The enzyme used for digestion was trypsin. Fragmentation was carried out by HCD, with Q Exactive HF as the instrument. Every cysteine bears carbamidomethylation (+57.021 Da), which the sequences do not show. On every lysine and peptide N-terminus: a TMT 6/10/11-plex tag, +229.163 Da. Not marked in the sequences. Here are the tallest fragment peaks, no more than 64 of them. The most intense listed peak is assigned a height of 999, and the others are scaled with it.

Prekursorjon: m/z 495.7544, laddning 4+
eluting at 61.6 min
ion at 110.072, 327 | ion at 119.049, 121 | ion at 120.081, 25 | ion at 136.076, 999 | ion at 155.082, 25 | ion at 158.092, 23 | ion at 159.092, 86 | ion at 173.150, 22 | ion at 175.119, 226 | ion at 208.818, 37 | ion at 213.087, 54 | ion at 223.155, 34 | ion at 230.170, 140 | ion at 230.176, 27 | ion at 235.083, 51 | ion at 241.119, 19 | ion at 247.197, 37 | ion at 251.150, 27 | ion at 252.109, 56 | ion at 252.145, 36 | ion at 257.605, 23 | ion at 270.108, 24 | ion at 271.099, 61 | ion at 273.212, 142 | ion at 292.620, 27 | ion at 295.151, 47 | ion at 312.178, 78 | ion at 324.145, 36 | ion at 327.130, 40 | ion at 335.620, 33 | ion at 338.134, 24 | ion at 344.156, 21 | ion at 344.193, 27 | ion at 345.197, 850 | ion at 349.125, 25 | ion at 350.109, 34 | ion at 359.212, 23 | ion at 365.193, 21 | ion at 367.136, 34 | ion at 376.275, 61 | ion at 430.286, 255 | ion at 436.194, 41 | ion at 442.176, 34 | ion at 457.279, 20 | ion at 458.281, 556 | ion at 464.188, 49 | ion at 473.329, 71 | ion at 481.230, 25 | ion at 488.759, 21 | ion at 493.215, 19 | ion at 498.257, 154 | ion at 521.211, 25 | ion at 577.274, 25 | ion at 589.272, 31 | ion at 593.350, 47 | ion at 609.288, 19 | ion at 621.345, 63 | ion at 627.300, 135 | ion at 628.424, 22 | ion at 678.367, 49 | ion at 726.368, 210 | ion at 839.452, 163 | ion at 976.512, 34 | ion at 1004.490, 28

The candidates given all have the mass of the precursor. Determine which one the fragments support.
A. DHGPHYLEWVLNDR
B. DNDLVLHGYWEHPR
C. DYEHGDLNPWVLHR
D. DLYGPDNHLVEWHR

Candidate D, DLYGPDNHLVEWHR.

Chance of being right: 0.99
Labelled peaks:
imm H	110.07
imm Y	136.08
internal GP	155.08
y1-NH3	158.09
imm W	159.09
y1	175.12
internal PD	213.09
internal HL-CO	223.16
tag ion	230.17
y3-NH3^2	241.12
internal HL	251.15
internal NH	252.11
internal GPD	270.11
y2-NH3	295.15
y2	312.18
internal WH	324.15
internal PDN	327.13
b1	345.20
internal NHL	365.19
internal DNH	367.14
a2	430.29
b2	458.28
internal PDNH	464.19
y3-NH3	481.23
y7^2	488.76
y3	498.26
internal PDNHL	577.27
a3	593.35
y4-H2O	609.29
b3	621.35
y4	627.30
b4	678.37
y5	726.37
y6	839.45
y7	976.51
b7	1004.49